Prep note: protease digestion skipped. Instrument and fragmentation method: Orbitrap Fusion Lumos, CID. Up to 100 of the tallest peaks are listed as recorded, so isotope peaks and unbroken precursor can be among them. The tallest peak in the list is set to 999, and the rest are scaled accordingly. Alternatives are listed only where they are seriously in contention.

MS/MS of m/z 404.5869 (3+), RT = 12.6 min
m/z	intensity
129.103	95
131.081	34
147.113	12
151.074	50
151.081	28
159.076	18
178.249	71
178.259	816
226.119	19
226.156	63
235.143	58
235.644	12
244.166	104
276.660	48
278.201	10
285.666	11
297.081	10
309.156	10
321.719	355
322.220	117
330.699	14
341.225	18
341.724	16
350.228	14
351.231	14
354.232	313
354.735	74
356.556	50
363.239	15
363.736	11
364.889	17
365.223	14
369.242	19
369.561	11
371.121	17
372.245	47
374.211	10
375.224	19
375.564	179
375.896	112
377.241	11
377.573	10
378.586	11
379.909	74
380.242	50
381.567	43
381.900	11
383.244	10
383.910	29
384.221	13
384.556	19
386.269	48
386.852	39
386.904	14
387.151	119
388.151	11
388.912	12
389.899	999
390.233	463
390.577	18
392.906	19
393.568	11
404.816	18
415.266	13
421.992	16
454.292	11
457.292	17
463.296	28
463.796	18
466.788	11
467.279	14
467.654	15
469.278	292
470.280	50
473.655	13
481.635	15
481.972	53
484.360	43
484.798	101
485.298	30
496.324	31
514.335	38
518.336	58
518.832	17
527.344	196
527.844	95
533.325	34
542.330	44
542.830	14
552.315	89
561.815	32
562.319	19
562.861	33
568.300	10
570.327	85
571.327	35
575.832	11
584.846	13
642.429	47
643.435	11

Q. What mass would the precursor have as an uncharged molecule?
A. 1210.739 Da [(m/z − 1.00728) × 3].

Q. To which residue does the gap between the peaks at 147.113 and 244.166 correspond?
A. The spacing of 97.053 matches proline (P), whose residue mass is 97.053.

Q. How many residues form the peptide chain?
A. It has 11 residues.

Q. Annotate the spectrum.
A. [(147.113, "y1 +K"), (244.166, "y2 +P"), (469.278, "y4 +PQ"), (235.143, "y4^2"), (570.327, "y5 +T"), (285.666, "y5^2"), (463.296, "y8^2 +KVK"), (527.344, "y9^2 +K"), (562.861, "y10^2 +A"), (159.076, "b2 +SA"), (415.266, "b4 +KK"), (514.335, "b5 +V"), (642.429, "b6 +K"), (321.719, "b6^2"), (372.245, "b7^2 +T"), (484.798, "b9^2 +PQ"), (533.325, "b10^2 +P"), (129.103, "y1-H2O"), (226.156, "y2-H2O"), (552.315, "y5-H2O"), (276.660, "y5-H2O^2"), (454.292, "y8-H2O^2"), (518.336, "y9-H2O^2"), (496.324, "b5-H2O"), (363.239, "b7-H2O^2"), (131.081, "a2"), (484.360, "int KKVK"), (235.644, "y4^2+i"), (322.220, "b6^2+i"), (463.796, "y8^2+i"), (470.280, "y4+i"), (485.298, "b9^2+i"), (527.844, "y9^2+i"), (571.327, "y5+i"), (643.435, "b6+i")]

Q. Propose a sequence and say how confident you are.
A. SAKKVKTPQPK, 99%

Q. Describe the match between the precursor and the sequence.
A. Theoretical m/z 404.5872; mass error -0.7 ppm.

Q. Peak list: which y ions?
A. y1, y2, y4, y5, y8, y9 and y10.

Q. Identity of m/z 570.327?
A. The identity of the m/z 570.327 peak is y5: the last 5 residues (TPQPK), charge 1+.